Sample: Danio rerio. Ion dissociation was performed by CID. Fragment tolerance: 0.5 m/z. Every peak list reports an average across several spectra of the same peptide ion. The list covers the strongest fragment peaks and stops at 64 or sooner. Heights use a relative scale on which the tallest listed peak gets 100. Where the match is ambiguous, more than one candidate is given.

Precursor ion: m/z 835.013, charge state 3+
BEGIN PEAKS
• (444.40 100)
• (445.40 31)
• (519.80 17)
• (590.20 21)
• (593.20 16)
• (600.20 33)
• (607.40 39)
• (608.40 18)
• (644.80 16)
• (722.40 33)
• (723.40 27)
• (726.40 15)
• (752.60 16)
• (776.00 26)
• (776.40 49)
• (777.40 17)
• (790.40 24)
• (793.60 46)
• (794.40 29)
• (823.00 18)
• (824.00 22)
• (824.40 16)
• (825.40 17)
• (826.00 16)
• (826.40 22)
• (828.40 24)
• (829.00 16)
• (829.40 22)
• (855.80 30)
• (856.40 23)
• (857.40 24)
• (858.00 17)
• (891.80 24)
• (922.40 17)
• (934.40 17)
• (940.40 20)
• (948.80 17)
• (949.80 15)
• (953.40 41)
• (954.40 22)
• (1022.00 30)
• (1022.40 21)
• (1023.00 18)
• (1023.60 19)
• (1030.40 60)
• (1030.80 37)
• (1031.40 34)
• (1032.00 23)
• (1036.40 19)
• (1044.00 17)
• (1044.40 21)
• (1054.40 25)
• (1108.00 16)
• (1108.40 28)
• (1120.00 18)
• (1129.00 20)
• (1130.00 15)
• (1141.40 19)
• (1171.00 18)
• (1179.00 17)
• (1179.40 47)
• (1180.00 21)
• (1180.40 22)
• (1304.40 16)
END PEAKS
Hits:
1) GC[Carbamidomethyl]AEGDEAYTSYYNEADYPVTK, 0.99
Share of listed intensity explained: 43%
Cleavages seen: 12 of 21
Residues whose order the peaks leave open: G1-A3, E4-D6, E7-A8, Y12-N14, P19-T21
Peaks accounted for:
| m/z | ion |
|---|---|
| 444.40 | y4+ |
| 607.40 | y5+ |
| 722.40 | y6+ |
| 793.60 | y7+ |
| 922.40 | y8+ |
| 776.00 | y13++ |
| 857.40 | y14++ |
| 1108.00 | y19++ |
| 590.20 | b6+ |
| 790.40 | b8+ |
| 953.40 | b9+ |
| 1054.40 | b10+ |
| 1141.40 | b11+ |
| 855.80 | b15++ |
| 1030.40 | b18++ |
| 1179.40 | b21++ |
| 1036.40 | b10-H2O+ |
| 445.40 | y4+ M+1 |
| 608.40 | y5+ M+1 |
| 794.40 | y7+ M+1 |
| 954.40 | b9+ M+1 |